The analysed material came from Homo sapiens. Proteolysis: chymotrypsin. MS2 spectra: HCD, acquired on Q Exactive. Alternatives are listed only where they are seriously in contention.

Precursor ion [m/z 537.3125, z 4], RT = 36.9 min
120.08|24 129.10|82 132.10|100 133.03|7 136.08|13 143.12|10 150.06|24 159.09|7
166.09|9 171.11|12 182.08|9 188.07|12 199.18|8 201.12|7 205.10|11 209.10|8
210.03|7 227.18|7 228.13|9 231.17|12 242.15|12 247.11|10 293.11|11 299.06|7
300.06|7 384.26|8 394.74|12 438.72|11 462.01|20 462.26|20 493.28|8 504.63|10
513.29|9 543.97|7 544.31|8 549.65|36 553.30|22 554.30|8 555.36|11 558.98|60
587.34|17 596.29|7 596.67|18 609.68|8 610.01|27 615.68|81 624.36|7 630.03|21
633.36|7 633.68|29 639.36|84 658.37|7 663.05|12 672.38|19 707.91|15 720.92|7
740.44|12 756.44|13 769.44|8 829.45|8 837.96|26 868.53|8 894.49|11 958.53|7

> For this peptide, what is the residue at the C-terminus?
Leucine or isoleucine, written L/I.

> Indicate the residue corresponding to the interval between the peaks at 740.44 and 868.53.
That is a gap of 128.09, so it matches lysine (K) (residue mass 128.09).

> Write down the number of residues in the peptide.
The peptide has 20 residues.

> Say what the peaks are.
- 132.10: y1 +L
- 231.17: y2 +V
- 384.26: b4
- 740.44: b7 +QVE
- 868.53: b8 +K
- 555.36: b10++ +IK
- 769.44: b14++
- 513.29: b14+++
- 837.96: b15++ +H
- 558.98: b15+++
- 596.67: b16+++ +I
- 615.68: b17+++ +G
- 958.53: b18++ +A
- 639.36: b18+++
- 672.38: b19+++ +V
- 829.45: b15-NH3++
- 143.12: int(IG-CO)
- 171.11: int(IG)
- 228.13: int(VQ)
- 242.15: int(IGA)

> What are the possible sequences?
- KGVVQVEKIKSPEDHIGAVL (prob. 99%)

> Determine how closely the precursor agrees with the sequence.
Theoretical m/z = 537.3112, thus error = +2.4 ppm.

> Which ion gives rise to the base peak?
m/z 132.10 is due to y1, that is, the last residue (L), charge 1+.

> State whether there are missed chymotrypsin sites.
No.